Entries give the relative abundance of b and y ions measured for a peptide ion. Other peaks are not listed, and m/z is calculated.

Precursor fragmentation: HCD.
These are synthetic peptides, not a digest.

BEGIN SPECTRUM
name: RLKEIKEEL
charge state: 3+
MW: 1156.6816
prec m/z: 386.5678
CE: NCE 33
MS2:
x=527.330 y=100 <b4>
x=132.102 y=99 <y1>
x=270.192 y=99 <b2>
x=398.287 y=95 <b3>
x=640.414 y=56 <b5>
x=264.169 y=47 <b4^2>
x=513.801 y=45 <b8^2>
x=518.282 y=41 <y4>
x=449.279 y=40 <b7^2>
x=384.758 y=28 <b6^2>
x=320.711 y=23 <b5^2>
x=768.509 y=23 <b6>
x=631.366 y=16 <y5>
END SPECTRUM

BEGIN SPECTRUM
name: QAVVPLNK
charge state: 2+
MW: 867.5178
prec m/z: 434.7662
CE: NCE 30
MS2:
x=471.293 y=100 <y4>
x=261.156 y=34 <y2>
x=147.113 y=18 <y1>
x=570.361 y=18 <y5>
x=669.429 y=11 <y6>
x=200.103 y=8 <b2>
x=299.171 y=6 <b3>
x=374.240 y=6 <y3>
x=236.150 y=5 <y4^2>
x=740.466 y=3 <y7>
END SPECTRUM

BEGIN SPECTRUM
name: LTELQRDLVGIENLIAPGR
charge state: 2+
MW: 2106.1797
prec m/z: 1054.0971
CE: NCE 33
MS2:
x=329.193 y=100 <y3>
x=856.452 y=100 <b7>
x=882.510 y=100 <y16^2>
x=1039.589 y=100 <y10>
x=400.230 y=50 <y4>
x=740.441 y=50 <y7>
x=1251.742 y=50 <y12>
END SPECTRUM

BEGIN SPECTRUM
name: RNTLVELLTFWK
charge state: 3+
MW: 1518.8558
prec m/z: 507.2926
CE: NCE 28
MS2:
x=713.394 y=100 <b6>
x=485.283 y=82 <b4>
x=581.308 y=77 <y4>
x=694.392 y=58 <y5>
x=584.352 y=55 <b5>
x=826.478 y=49 <b7>
x=936.519 y=37 <y7>
x=807.476 y=36 <y6>
x=372.199 y=31 <b3>
x=480.261 y=26 <y3>
x=333.192 y=24 <y2>
x=357.201 y=11 <b6^2>
x=1035.587 y=9 <y8>
x=292.679 y=8 <b5^2>
x=413.743 y=7 <b7^2>
x=147.113 y=6 <y1>
x=243.145 y=6 <b4^2>
x=347.700 y=6 <y5^2>
x=520.809 y=4 <b9^2>
x=271.151 y=3 <b2>
x=939.562 y=3 <b8>
x=404.242 y=2 <y6^2>
x=470.285 y=1 <b8^2>
END SPECTRUM

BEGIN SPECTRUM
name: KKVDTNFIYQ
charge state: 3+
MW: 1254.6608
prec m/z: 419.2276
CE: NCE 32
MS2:
x=147.076 y=100 <y1>
x=833.452 y=75 <b7>
x=686.383 y=29 <b6>
x=310.140 y=23 <y2>
x=129.102 y=20 <b2^2>
x=946.536 y=20 <b8>
x=417.229 y=16 <b7^2>
x=572.340 y=9 <b5>
x=257.197 y=7 <b2>
x=471.293 y=5 <b4>
x=473.771 y=3 <b8^2>
END SPECTRUM